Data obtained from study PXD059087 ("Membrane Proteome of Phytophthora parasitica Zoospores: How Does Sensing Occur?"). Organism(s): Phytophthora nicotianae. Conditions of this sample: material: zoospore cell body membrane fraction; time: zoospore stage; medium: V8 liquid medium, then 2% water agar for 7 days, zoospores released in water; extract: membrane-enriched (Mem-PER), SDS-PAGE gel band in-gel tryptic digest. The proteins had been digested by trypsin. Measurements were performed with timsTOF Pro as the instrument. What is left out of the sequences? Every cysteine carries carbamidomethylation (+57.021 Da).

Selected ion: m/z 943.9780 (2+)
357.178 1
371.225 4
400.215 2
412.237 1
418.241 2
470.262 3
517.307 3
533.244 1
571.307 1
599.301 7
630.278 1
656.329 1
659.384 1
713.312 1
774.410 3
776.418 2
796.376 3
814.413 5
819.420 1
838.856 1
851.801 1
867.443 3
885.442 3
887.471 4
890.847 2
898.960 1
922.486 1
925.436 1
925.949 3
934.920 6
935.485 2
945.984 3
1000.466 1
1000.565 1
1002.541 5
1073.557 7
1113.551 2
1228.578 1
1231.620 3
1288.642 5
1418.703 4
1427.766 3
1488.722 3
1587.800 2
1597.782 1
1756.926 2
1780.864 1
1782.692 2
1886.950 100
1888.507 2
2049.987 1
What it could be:
* IADVAEGGTADIDAAVTAAR | near certain, 99%
Elemental formula: C78H131N23O31
Mass error: +1.8 ppm
Intensity explained: 72%
Bond coverage: 12 of 19
Measured neutral mass: 1885.941 Da
Residues whose order the peaks leave open: I1-D3, G8-T9, T17-R20
Labelled peaks:
  357.178 int. ADVA
  418.241 y4
  470.262 b5
  517.307 y5
  571.307 a6
  599.301 b6
  656.329 b7
  659.384 y7
  774.410 y8
  796.376 b9-H2O
  885.442 b10
  1000.466 b11
  1002.541 y10
  1073.557 y11
  1113.551 b12
  1228.578 b13
  1231.620 y13
  1288.642 y14
  1488.722 y16
  1587.800 y17
  1886.950 precursor